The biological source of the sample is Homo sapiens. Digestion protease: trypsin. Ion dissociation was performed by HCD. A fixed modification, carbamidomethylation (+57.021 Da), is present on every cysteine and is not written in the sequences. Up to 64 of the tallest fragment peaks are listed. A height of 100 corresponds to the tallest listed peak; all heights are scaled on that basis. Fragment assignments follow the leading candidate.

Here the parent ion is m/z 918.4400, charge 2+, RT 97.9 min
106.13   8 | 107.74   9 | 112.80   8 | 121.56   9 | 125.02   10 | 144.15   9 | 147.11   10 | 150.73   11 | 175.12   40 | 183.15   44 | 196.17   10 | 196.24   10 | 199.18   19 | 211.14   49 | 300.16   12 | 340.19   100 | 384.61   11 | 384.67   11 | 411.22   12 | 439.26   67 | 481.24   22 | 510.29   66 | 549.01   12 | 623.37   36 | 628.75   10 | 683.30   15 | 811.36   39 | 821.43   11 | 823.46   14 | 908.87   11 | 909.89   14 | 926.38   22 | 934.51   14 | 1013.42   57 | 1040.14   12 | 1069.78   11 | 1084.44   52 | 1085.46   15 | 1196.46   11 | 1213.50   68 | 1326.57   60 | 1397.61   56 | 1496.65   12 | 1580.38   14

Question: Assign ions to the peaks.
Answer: 147.11 = y1; 183.15 = a2; 211.14 = b2; 300.16 = int(EVA); 340.19 = b3; 439.26 = b4; 481.24 = y4; 510.29 = b5; 623.37 = b6; 683.30 = y6; 811.36 = y8; 823.46 = b8; 926.38 = y9; 1013.42 = y10; 1084.44 = y11; 1196.46 = y12-17; 1213.50 = y12; 1326.57 = y13; 1397.61 = y14

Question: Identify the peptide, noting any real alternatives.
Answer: PLEVAIEASN[Deamidated]GASDYGNK
ID confidence: very high, 99%

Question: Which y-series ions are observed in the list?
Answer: y1, y4, y6, y8, y9, y10, y11, y12, y13 and y14.